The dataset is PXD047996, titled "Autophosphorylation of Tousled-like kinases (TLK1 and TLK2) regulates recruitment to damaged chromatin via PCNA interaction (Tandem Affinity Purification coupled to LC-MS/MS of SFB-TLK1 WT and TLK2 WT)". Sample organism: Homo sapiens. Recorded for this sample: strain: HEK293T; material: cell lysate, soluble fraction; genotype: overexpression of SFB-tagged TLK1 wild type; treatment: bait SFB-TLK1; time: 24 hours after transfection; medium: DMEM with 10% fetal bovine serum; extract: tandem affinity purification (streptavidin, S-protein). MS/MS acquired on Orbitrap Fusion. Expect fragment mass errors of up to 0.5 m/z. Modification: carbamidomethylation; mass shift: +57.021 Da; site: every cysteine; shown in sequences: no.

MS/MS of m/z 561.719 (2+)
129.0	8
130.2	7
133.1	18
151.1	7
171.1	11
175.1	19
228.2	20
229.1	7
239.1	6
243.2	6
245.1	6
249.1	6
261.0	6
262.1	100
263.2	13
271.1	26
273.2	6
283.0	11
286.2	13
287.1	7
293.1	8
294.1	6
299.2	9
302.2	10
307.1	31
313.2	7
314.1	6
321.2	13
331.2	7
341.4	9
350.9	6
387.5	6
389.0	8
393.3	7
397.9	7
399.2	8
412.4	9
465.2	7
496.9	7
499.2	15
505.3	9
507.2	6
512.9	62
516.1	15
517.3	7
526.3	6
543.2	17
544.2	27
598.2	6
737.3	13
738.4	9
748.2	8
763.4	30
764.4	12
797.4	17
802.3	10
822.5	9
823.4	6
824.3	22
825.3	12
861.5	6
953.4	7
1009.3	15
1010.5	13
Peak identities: 175.1 (y1) | 262.1 (y2) | 824.3 (y6) | 526.3 (y8++) | 228.2 (b2) | 299.2 (b3) | 861.5 (b7) | 245.1 (y2-NH3) | 331.2 (y3-H3PO4) | 307.1 (y5-H3PO4++) | 797.4 (y7-H3PO4) | 399.2 (y7-H3PO4++) | 953.4 (y8-H3PO4) | 763.4 (b7-H3PO4) | 271.1 (a3) | 512.9 (precursor-H3PO4++) | 764.4 (b7-H3PO4 isotope) | 825.3 (y6 isotope)
Ranked matches:
  ARAIDS(ph)S(ph)SR (confidence 0.98)
Modified residues: phosphorylation on S6 and phosphorylation on S7 | Chemical formula: C37H69N15O21P2 | Bond coverage: 5 of 8 | Precursor neutral mass: 1121.423 Da | Residues whose order the peaks leave open: I4-S7